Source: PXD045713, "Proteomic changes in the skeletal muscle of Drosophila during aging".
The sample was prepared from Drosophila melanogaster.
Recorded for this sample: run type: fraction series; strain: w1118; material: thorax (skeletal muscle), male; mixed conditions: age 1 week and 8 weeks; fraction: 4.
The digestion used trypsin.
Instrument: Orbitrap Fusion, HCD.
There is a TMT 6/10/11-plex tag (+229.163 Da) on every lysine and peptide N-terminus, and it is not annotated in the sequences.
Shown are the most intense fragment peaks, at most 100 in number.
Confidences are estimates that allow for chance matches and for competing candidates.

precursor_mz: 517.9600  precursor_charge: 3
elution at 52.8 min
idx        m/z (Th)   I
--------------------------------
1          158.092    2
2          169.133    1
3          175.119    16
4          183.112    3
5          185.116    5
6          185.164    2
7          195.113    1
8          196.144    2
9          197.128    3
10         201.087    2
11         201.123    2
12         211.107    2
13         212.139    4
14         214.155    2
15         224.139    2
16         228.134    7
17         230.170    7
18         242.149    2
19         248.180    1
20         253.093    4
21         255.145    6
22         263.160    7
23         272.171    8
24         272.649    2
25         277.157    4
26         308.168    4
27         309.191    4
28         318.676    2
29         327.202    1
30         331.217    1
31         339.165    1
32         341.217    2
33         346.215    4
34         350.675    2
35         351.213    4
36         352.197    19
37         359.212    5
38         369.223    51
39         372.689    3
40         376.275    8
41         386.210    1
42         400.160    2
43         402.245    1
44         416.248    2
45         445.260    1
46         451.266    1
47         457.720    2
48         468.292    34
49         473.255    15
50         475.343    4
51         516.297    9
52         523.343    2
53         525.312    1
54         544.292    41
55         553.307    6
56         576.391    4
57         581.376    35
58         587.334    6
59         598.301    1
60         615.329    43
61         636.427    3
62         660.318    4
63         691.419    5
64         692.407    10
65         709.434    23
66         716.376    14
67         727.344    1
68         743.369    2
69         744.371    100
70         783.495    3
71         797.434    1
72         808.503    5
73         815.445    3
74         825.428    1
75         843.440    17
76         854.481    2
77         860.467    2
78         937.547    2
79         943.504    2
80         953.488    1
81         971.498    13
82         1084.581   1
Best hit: ENAAEVQLVPPR [99%]
Modifications: only the fixed ones
Formula: C65[13C]4H115N18[15N]O21
Mass error: -2.4 ppm
Intensity explained: 83%
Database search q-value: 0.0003
Precursor neutral mass: 1550.858 Da
Residues the ladder does not order: none
What each peak is:
744.371 → b5
369.223 → y3
615.329 → b4
544.292 → b3
581.376 → y5
468.292 → y4
709.434 → y6
352.197 → y3-NH3
843.440 → b6
175.119 → y1
473.255 → b2
716.376 → a5
971.498 → b7
692.407 → y6-NH3
516.297 → a3
272.171 → y2
230.170 → cleaved tag
228.134 → int VQ
255.145 → y2-NH3
587.334 → a4
185.116 → y3++
808.503 → y7
359.212 → b1
351.213 → y3-H2O
197.128 → int VP
815.445 → a6
214.155 → int QL-CO
341.217 → int VQL
201.087 → int AE
242.149 → int QL
937.547 → y8
943.504 → a7
158.092 → y1-NH3
445.260 → a2
331.217 → a1
451.266 → y4-NH3
727.344 → b5-NH3
1084.581 → b8
598.301 → b4-NH3
169.133 → int VP-CO
953.488 → b7-H2O
825.428 → b6-H2O
195.113 → int PP